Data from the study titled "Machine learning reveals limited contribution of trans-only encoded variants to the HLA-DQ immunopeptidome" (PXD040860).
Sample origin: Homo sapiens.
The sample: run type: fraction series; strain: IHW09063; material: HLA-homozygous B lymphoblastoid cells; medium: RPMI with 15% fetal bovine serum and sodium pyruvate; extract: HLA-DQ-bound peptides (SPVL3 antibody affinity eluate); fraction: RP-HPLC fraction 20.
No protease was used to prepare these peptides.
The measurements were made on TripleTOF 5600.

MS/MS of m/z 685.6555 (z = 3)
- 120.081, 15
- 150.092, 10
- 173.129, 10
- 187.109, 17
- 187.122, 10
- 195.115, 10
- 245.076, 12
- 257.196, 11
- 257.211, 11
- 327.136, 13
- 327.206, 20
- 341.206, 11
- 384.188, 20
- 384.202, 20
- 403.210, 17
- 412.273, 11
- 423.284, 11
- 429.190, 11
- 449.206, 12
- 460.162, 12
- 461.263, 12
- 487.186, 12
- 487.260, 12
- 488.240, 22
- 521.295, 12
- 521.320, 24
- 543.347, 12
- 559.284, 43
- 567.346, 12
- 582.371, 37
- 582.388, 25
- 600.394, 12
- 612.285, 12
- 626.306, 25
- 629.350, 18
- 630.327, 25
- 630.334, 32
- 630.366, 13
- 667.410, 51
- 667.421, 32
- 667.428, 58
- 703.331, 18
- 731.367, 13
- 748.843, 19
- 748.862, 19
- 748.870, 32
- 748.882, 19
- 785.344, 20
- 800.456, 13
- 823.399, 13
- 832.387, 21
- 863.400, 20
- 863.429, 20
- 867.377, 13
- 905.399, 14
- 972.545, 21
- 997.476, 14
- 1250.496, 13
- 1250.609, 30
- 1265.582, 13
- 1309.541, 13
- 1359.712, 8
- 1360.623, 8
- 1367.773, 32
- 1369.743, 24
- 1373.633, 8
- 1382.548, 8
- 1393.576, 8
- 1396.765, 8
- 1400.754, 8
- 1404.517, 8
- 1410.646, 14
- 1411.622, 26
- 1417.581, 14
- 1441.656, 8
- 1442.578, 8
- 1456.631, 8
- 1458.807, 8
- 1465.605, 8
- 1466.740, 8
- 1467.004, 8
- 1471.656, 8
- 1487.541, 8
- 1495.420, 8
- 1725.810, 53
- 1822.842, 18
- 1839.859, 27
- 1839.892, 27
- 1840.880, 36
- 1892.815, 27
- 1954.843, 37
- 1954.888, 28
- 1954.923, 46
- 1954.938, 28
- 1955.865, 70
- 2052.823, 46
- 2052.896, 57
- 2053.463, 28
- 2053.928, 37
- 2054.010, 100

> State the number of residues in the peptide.
It contains 18 residues.

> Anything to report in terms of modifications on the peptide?
No, there is none to report.

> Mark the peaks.
  488.24 y_4
  559.28 y_5
  630.33 y_6
  832.39 y_8
  1250.61 y_11
  748.86 y_13^2
  1725.81 y_15
  863.40 y_15^2
  1840.88 y_16
  1955.87 y_17
  612.29 b_10^2
  748.84 b_13^2
  384.19 y_3-NH3
  1822.84 y_16-H2O
  867.38 b_16-H2O^2
  187.11 a_2
  460.16 internal-DDTQ
  120.08 immonium F

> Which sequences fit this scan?
VDDTQFVRFDSDAASPRE, probability 0.99